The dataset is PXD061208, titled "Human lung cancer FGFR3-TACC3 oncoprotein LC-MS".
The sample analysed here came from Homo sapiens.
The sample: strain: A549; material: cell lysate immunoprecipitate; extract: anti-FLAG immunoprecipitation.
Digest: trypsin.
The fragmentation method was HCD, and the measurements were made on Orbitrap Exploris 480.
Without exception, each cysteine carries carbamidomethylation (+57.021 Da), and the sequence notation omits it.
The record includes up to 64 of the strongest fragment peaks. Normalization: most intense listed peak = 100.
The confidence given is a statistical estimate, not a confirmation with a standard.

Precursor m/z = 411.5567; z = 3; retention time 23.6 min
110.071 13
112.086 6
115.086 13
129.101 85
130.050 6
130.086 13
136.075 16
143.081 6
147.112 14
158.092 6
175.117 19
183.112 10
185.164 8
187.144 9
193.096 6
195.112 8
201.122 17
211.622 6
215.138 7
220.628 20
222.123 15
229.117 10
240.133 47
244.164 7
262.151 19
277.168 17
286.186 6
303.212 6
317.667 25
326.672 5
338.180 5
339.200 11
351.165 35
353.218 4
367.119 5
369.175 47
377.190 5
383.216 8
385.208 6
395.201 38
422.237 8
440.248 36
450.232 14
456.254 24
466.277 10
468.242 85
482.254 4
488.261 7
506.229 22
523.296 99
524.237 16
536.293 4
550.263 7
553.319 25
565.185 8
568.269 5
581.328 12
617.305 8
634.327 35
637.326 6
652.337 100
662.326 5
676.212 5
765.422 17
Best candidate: [Gln->pyro-Glu]-QKEVIEGYRK (confident)
Modifications: cyclisation to pyroglutamate on the N-terminus; Theoretical neutral mass: 1231.6561 Da; Intensity explained: 68%; Bonds covered: 8 of 9; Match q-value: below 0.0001; Protein: Transforming acidic coiled-coil-containing protein 3 (TACC3, Q9Y6A5); Location: 732-741; Protein's organism: Homo sapiens
Peak assignments:
147.112	y1
303.212	y2
466.277	y3
523.296	y4
262.151	y4^2+
652.337	y5
326.672	y5^2+
765.422	y6
383.216	y6^2+
240.133	b2
369.175	b3
468.242	b4
581.328	b5
129.101	y1-H2O
130.086	y1-NH3
286.186	y2-NH3
634.327	y5-H2O
317.667	y5-H2O^2+
488.261	y8-H2O^2+
222.123	b2-H2O
351.165	b3-H2O
450.232	b4-H2O
440.248	a4
201.122	int EV-CO
229.117	int EV
377.190	int GYR
112.086	imm(R-NH3)
136.075	imm(Y)